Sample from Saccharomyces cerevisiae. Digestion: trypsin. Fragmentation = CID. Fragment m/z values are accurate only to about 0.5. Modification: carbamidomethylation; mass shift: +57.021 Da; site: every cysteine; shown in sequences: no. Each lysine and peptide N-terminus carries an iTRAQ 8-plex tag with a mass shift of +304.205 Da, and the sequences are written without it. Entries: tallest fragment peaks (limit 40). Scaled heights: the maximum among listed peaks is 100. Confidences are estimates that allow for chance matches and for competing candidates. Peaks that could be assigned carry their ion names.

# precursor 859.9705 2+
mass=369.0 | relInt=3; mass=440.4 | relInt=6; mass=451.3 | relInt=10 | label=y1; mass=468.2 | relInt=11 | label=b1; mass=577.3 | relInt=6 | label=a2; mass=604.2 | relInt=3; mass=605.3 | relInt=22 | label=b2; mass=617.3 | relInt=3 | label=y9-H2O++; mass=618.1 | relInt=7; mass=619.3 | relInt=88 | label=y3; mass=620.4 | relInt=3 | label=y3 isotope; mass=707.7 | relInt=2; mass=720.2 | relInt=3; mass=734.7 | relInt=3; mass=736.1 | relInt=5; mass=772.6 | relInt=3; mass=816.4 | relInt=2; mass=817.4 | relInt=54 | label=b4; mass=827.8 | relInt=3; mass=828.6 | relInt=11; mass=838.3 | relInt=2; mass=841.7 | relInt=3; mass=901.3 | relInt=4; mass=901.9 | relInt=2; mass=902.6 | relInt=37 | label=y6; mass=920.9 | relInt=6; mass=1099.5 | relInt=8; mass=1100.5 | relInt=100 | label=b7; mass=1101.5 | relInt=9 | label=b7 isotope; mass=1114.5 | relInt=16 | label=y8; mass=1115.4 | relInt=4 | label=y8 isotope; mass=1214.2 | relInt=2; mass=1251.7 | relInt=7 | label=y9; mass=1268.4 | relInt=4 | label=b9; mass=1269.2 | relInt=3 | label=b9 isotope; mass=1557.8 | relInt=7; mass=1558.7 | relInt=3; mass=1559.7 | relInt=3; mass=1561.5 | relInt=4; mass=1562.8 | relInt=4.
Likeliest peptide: YHPDPADPAK - 0.99
Mods: only the fixed ones
Formula: C64[13C]14H119N19[15N]2O22
Mass error: +0.9 ppm
Matched intensity: 79%
Bonds covered: 5 of 9
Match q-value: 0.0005